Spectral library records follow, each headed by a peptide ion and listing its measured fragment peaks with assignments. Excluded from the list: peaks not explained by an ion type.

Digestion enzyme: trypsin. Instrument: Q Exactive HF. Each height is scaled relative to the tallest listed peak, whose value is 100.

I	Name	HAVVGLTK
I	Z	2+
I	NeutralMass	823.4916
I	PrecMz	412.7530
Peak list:
72.082; 2 imm(V) / 74.061; 15 imm(T) / 84.081; 18 imm(K-NH3) / 86.097; 17 imm(L/I) / 110.072; 100 imm(H) / 129.102; 33 y_1-H2O+ / 130.086; 22 y_1-NH3+ / 147.113; 32 y_1+ /
181.108; 27 a_2+ / 201.123; 2 y_4-NH3++ / 209.103; 57 b_2+ / 230.150; 10 y_2-H2O+ / 248.161; 27 y_2+ / 256.165; 2 internal-VVG / 290.161; 10 b_3-H2O+ / 308.172; 13 b_3+ /
327.202; 4 internal-AVVG / 361.246; 2 y_3+ / 403.748; 8 precursor-H2O++ / 407.241; 8 b_4+ / 418.264; 8 y_4+ / 464.261; 19 b_5+ / 517.332; 10 y_5+ / 549.352; 8 a_6+ /
577.344; 16 b_6+ / 616.404; 14 y_6+ / 678.388; 1 b_7+ / 687.439; 13 y_7+
Posterior probability: 99%

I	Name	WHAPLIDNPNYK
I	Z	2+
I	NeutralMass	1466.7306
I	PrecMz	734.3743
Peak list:
110.072; 8 imm(H) / 129.103; 24 y_1-H2O+ / 130.086; 3 y_1-NH3+ / 136.076; 11 imm(Y) / 147.112; 11 y_1+ / 159.091; 12 imm(W) / 209.104; 12 internal-HA / 211.145; 2 internal-PL /
212.103; 6 internal-NP / 296.150; 6 a_2+ / 310.177; 2 y_2+ / 324.145; 100 b_2+ / 395.183; 58 b_3+ / 504.249; 3 y_4-NH3+ / 521.273; 21 y_4+ / 635.315; 12 y_5+ /
641.335; 7 y_11++ / 725.862; 13 precursor-NH3++ / 750.341; 6 y_6+ / 863.430; 3 y_7+ / 1073.564; 53 y_9+ / 1144.599; 35 y_10+
Posterior probability: 99%

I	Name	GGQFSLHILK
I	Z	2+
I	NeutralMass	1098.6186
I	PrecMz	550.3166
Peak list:
84.045; 22 imm(Q-NH3) / 84.081; 27 imm(K-NH3) / 86.097; 95 imm(L/I) / 87.056; 19 a_2+ / 101.071; 100 imm(Q) / 110.071; 35 imm(H) / 115.050; 46 b_2+ / 120.081; 35 imm(F) /
129.102; 50 y_1-H2O+ / 130.086; 30 y_1-NH3+ / 147.113; 60 y_1+ / 173.128; 8 internal-SL-CO / 186.087; 14 internal-GQ / 201.124; 10 internal-SL / 215.114; 15 a_3+ / 223.155; 7 internal-LH-CO /
243.108; 54 b_3+ / 251.150; 16 internal-LH / 260.196; 30 y_2+ / 338.183; 22 internal-SLH / 364.232; 11 internal-LHI / 373.281; 19 y_3+ / 451.268; 18 internal-SLHI / 484.290; 14 y_8-H2O++ /
484.784; 25 y_8-NH3++ / 485.249; 11 internal-FSLH / 510.340; 23 y_4+ / 541.800; 8 precursor-NH3++ / 623.422; 15 y_5+ / 710.455; 46 y_6+ / 727.355; 12 b_7+ / 840.429; 11 b_8+ /
857.523; 48 y_7+
Posterior probability: 99%

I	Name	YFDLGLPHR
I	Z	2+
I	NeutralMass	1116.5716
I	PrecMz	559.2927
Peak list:
86.097; 61 imm(L/I) / 110.071; 8 imm(H) / 120.081; 39 imm(F) / 136.076; 100 imm(Y) / 143.118; 4 internal-LG-CO / 171.113; 3 internal-LG / 175.119; 23 y_1+ / 183.149; 4 internal-LP-CO /
211.144; 3 internal-LP / 261.660; 4 y_4++ / 263.102; 5 internal-FD / 283.144; 50 a_2+ / 286.140; 4 internal-DLG / 311.138; 10 b_2+ / 392.203; 6 y_3-NH3+ / 409.230; 28 y_3+ /
426.165; 20 b_3+ / 522.312; 11 y_4+ / 579.336; 36 y_5+ / 692.420; 36 y_6+ / 790.420; 3 y_7-NH3+ / 807.447; 50 y_7+ / 954.519; 9 y_8+
Posterior probability: 99%